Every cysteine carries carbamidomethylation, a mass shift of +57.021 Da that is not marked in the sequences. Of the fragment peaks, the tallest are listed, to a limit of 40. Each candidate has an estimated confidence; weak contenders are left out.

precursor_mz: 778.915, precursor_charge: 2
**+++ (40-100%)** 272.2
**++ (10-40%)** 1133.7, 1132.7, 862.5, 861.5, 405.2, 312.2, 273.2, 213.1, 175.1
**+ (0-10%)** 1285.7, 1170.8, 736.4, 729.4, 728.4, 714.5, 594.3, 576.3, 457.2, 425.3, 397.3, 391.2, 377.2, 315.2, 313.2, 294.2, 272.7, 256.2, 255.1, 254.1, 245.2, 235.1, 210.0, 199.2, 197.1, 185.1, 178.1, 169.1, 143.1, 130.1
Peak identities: 175.1 is y1; 185.1 is a2; 213.1 is b2; 254.1 is y2-H2O; 255.1 is y2-NH3; 272.2 is y2; 294.2 is b3-H2O; 312.2 is b3; 397.3 is a4; 425.3 is b4; 728.4 is y6; 729.4 is y6 isotope; 1132.7 is y10; 1133.7 is y10 isotope; 1170.8 is b11; 1285.7 is b12
Sequence: DPVIPGIHPFPDPR (99%)
Modified residues: none; Cleavages seen: 7 of 13; Observed mass: 1555.815 Da; Order taken from the database: D1-P2, P5-H8, P9-P11

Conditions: Protease for the digest: trypsin. The peptide ions were fragmented by HCD. Expect fragment mass errors of up to 0.5 m/z.